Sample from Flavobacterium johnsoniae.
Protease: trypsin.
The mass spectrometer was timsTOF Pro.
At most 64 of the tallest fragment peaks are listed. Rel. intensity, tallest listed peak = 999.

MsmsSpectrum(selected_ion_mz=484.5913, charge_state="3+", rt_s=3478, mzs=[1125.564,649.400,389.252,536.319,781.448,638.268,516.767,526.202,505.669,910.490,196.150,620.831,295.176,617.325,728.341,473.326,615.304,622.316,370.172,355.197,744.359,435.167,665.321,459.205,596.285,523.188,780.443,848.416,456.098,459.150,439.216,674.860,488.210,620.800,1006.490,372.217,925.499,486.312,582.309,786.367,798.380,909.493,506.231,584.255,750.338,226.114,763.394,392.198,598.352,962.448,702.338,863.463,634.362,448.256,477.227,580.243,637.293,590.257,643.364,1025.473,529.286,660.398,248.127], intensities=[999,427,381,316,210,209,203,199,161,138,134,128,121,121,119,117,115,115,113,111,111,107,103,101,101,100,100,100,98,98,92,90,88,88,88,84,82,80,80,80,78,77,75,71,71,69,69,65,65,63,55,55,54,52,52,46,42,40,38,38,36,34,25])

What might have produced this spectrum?
NVITDEMLFNKK (99%)

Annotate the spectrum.
389.252 [y_3], 536.319 [y_4], 649.400 [y_5], 780.443 [y_6], 909.493 [y_7], 1125.564 [y_9], 1006.490 [y_8-H2O], 392.198 [MLF internal]